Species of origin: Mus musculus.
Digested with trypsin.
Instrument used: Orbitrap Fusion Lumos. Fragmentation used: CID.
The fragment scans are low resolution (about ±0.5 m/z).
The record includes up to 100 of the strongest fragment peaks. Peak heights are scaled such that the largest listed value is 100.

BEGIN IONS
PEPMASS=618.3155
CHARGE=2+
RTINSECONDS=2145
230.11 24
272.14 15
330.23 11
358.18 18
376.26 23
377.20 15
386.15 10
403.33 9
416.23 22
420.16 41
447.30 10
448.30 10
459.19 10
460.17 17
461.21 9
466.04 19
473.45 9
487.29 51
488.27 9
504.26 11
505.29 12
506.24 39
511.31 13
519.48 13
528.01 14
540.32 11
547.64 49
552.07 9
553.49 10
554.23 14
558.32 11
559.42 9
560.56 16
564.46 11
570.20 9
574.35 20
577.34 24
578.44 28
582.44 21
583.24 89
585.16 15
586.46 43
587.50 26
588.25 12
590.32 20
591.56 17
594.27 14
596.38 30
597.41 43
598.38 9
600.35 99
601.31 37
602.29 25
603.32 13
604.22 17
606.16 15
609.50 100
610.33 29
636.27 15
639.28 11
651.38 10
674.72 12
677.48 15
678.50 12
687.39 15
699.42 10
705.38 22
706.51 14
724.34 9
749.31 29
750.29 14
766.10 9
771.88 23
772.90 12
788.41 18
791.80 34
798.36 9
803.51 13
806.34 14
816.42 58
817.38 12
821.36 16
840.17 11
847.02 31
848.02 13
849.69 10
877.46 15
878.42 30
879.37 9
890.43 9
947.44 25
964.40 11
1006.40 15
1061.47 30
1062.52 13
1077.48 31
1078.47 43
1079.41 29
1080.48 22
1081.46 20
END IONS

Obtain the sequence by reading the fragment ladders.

Precursor (2+) at m/z 618.3155: neutral mass 1234.616 Da.

y ions read from the C-terminal end; the starting point is water plus a proton (19.018):
y? 420.16: +401.14 = a gap that this step does not resolve
y? 636.27: +216.11 = maybe D + T, or E + S; order not shown
y? 749.31: +113.04 = L/I
y? 878.42: +129.11 = E
Subtract the last y ion from the whole peptide (MH+): 357.20 = Q with the terminal +229.16

The b series is read from the N-terminus and starts from a proton (1.007):
b1 358.18: +357.17 = Q with the terminal +229.16
b2 487.29: +129.11 = E
b3 600.35: +113.06 = L/I
b4 687.39: +87.04 = S
b5 816.42: +129.03 = E
b6 947.44: +131.02 = M
b7 1061.47: +114.03 = N
MH+ minus water minus the last b ion: 156.14 = R

The peptide in the match is [TMT6plex]-QEISEMNR, at 1234.618 Da by calculation. Telling L from I takes more than these masses.

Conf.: almost certain
Peak labels: {"y2-NH3": 272.14, "a1": 330.23, "b1": 358.18, "y3": 420.16, "a2": 459.19, "b2": 487.29, "b2+i": 488.27, "b3-NH3": 583.24, "b3": 600.35, "b3+i": 601.31, "p-H2O^2": 609.50, "y5": 636.27, "b4": 687.39, "y6": 749.31, "y6+i": 750.29, "b5-H2O": 798.36, "b5": 816.42, "b5+i": 817.38, "y7": 878.42, "y7+i": 879.37, "b6": 947.44, "b7": 1061.47, "b7+i": 1062.52}